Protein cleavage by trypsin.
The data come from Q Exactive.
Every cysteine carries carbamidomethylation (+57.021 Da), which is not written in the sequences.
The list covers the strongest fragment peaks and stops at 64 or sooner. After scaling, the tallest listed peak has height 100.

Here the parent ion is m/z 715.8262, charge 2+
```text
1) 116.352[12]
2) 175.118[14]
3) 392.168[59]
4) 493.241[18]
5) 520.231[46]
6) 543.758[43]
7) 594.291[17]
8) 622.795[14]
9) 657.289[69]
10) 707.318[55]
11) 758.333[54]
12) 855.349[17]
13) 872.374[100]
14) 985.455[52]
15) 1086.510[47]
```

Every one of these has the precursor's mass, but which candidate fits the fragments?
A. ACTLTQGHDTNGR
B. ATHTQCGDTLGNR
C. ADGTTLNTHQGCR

Chosen: C (ADGTTLNTHQGCR). Matched fragment ions of the b and y series: 2 for A, 1 for B and 12 for C.

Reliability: near certain, 99%
Ion assignments:
y_1: 175.118
y_3: 392.168
y_8²⁺: 493.241
y_4: 520.231
y_9²⁺: 543.758
y_10²⁺: 594.291
y_11²⁺: 622.795
y_5: 657.289
precursor-NH3²⁺: 707.318
y_6: 758.333
y_7-NH3: 855.349
y_7: 872.374
y_8: 985.455
y_9: 1086.510